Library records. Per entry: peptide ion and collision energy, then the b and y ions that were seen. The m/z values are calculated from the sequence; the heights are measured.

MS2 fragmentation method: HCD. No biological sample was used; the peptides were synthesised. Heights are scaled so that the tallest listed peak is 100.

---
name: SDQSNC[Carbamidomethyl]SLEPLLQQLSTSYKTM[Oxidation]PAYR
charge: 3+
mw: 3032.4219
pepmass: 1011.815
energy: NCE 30
data:
- [1689.827, 4, "y14"]
- [1561.768, 9, "y13"]
- [1433.709, 13, "y12"]
- [1352.159, 8, "y23 2+"]
- [1320.625, 24, "y11"]
- [1251.622, 10, "y21 2+"]
- [1233.593, 9, "y10"]
- [1171.607, 23, "y20 2+"]
- [1132.546, 9, "y9"]
- [1128.091, 14, "y19 2+"]
- [1071.549, 27, "y18 2+"]
- [1045.514, 7, "y8"]
- [1007.027, 100, "y17 2+"]
- [958.501, 3, "y16 2+"]
- [901.959, 15, "y15 2+"]
- [882.450, 9, "y7"]
- [845.417, 15, "y14 2+"]
- [781.388, 4, "y13 2+"]
- [754.355, 15, "y6"]
- [692.230, 8, "b6"]
- [532.200, 11, "b5"]
- [506.272, 32, "y4"]
- [418.157, 12, "b4"]
- [338.182, 2, "y2"]
- [331.125, 19, "b3"]
- [203.066, 18, "b2"]
- [175.119, 8, "y1"]

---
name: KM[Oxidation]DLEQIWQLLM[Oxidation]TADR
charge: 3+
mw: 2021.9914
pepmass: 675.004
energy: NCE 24
data:
- [1414.740, 2, "b11"]
- [1301.656, 7, "b10"]
- [1262.656, 2, "y10"]
- [1188.572, 13, "b9"]
- [1149.572, 18, "y9"]
- [1060.513, 17, "b8"]
- [963.493, 45, "y8"]
- [874.434, 100, "b7"]
- [867.434, 1, "b14 2+"]
- [835.434, 76, "y7"]
- [831.915, 2, "b13 2+"]
- [781.391, 6, "b12 2+"]
- [761.350, 45, "b6"]
- [722.350, 94, "y6"]
- [707.874, 11, "b11 2+"]
- [651.332, 55, "b10 2+"]
- [633.291, 15, "b5"]
- [631.832, 3, "y10 2+"]
- [609.266, 83, "y5"]
- [594.790, 58, "b9 2+"]
- [575.290, 36, "y9 2+"]
- [530.760, 38, "b8 2+"]
- [504.249, 6, "b4"]
- [482.250, 11, "y8 2+"]
- [462.231, 40, "y4"]
- [437.721, 14, "b7 2+"]
- [418.221, 14, "y7 2+"]
- [391.165, 2, "b3"]
- [381.179, 16, "b6 2+"]
- [361.679, 18, "y6 2+"]
- [361.183, 15, "y3"]
- [317.149, 2, "b5 2+"]
- [305.137, 4, "y5 2+"]
- [290.146, 18, "y2"]
- [276.138, 2, "b2"]
- [175.119, 11, "y1"]

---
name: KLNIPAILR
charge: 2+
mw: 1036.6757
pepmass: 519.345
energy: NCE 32
data:
- [909.588, 44, "y8"]
- [863.571, 1, "b8"]
- [796.504, 77, "y7"]
- [750.487, 2, "b7"]
- [682.461, 15, "y6"]
- [569.377, 100, "y5"]
- [472.324, 3, "y4"]
- [469.313, 10, "b4"]
- [356.229, 4, "b3"]
- [288.203, 1, "y2"]
- [285.192, 1, "y5 2+"]
- [242.186, 7, "b2"]
- [175.119, 7, "y1"]

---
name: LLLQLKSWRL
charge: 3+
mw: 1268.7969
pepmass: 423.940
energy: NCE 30
data:
- [930.552, 20, "y7"]
- [802.493, 76, "y6"]
- [689.409, 56, "y5"]
- [578.864, 46, "y9 2+"]
- [561.314, 53, "y4"]
- [522.322, 100, "y8 2+"]
- [474.282, 7, "y3"]
- [468.318, 3, "b4"]
- [465.780, 40, "y7 2+"]
- [401.750, 8, "y6 2+"]
- [345.208, 5, "y5 2+"]
- [288.203, 5, "y2"]
- [227.175, 21, "b2"]

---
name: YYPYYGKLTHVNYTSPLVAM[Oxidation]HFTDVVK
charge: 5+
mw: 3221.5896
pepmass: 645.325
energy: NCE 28
data:
- [1162.593, 13, "y10"]
- [1063.524, 40, "y9"]
- [992.487, 20, "y8"]
- [974.467, 7, "b16 2+"]
- [968.995, 13, "y17 2+"]
- [933.811, 13, "y24 3+"]
- [925.941, 7, "b15 2+"]
- [919.461, 60, "y16 2+"]
- [879.456, 80, "y23 3+"]
- [862.440, 27, "y15 2+"]
- [845.452, 47, "y7"]
- [825.102, 40, "y22 3+"]
- [806.095, 7, "y21 3+"]
- [793.389, 7, "b20 3+"]
- [780.908, 33, "y14 2+"]
- [763.396, 40, "y20 3+"]
- [750.370, 7, "b12 2+"]
- [744.377, 20, "b19 3+"]
- [730.384, 60, "y13 2+"]
- [708.393, 40, "y6"]
- [693.348, 7, "b11 2+"]
- [692.019, 7, "y18 3+"]
- [686.868, 100, "y12 2+"]
- [638.342, 13, "y11 2+"]
- [613.310, 7, "y16 3+"]
- [581.800, 47, "y10 2+"]
- [575.296, 7, "y15 3+"]
- [561.324, 20, "y5"]
- [532.266, 33, "y9 2+"]
- [496.747, 7, "y8 2+"]
- [487.259, 13, "y13 3+"]
- [458.248, 40, "y12 3+"]
- [424.187, 27, "b3"]
- [423.229, 13, "y7 2+"]
- [345.250, 40, "y3"]
- [327.134, 100, "b2"]
- [246.181, 27, "y2"]
- [173.128, 27, "y3 2+"]
- [147.113, 87, "y1"]

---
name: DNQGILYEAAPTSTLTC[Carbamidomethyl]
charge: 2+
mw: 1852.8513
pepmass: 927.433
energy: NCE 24
data:
- [1326.625, 10, "y12"]
- [1273.606, 8, "b12"]
- [1213.541, 14, "y11"]
- [1075.505, 31, "b10"]
- [1050.477, 15, "y10"]
- [1004.468, 15, "b9"]
- [933.431, 9, "b8"]
- [921.435, 19, "y9"]
- [850.398, 39, "y8"]
- [804.389, 13, "b7"]
- [779.360, 100, "y7"]
- [641.325, 18, "b6"]
- [528.241, 18, "b5"]
- [415.157, 15, "b4"]
- [393.180, 8, "y3"]
- [358.136, 4, "b3"]
- [280.096, 58, "y2"]
- [179.048, 43, "y1"]